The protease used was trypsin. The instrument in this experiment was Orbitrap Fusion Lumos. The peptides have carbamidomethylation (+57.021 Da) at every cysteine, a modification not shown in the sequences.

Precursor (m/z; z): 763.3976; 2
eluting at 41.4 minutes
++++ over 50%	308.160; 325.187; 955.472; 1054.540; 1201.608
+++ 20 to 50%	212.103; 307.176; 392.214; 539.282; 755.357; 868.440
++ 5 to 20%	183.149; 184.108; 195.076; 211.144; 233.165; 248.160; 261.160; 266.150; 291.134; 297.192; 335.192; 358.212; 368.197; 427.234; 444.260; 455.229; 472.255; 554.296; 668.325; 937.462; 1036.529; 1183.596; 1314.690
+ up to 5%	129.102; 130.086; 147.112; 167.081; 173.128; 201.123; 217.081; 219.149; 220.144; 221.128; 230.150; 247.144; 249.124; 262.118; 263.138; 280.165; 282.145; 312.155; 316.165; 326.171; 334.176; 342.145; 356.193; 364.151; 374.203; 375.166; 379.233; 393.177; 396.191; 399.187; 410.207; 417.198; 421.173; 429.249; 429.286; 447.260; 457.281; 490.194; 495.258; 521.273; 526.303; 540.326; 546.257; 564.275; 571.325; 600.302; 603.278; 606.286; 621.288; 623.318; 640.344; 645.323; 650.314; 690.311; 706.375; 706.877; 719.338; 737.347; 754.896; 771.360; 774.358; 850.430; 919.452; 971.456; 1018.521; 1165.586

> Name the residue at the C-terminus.
K = lysine.

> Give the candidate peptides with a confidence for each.
NPLFVSISEFGSTK, confident

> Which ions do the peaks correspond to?
y9+ (955.472), y11+ (1201.608), y10+ (1054.540), b3+ (325.187), b3-NH3+ (308.160), y7+ (755.357), b2+ (212.103), y5+ (539.282), y4+ (392.214), b3-H2O+ (307.176), y8+ (868.440), b4-NH3+ (455.229), b4+ (472.255), internal PL (211.144), y6+ (668.325), internal PL-CO (183.149), internal PLF (358.212), y12+ (1314.690), b2-NH3+ (195.076), a2+ (184.108), y10-H2O+ (1036.529), y3+ (335.192), internal LF (261.160), b5-NH3+ (554.296), y11-H2O+ (1183.596), y2+ (248.160), y9-H2O+ (937.462), internal LF-CO (233.165), a3+ (297.192), a4+ (444.260), y7-H2O+ (737.347), y1+ (147.112), y1-H2O+ (129.102), y6-H2O+ (650.314), internal FV (247.144), internal FV-CO (219.149), internal FVS (334.176), internal PLFV (457.281), b5+ (571.325), internal SEF (364.151), internal SE (217.081), y1-NH3+ (130.086), y4-H2O+ (374.203), internal SEFG (421.173), y5-H2O+ (521.273), y2-H2O+ (230.150), internal SI (201.123), b6-H2O+ (640.344), internal FVS-H2O (316.165), internal SI-CO (173.128), y13++ isotope (706.877), y8-H2O+ (850.430), internal SISE (417.198), internal LFVS (447.260), y13++ (706.375), internal FGST (393.177)

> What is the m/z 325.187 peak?
The signal at m/z 325.187 corresponds to b3+, namely the first 3 residues (NPL), charge 1+.

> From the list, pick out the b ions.
b2, b3, b4 and b5.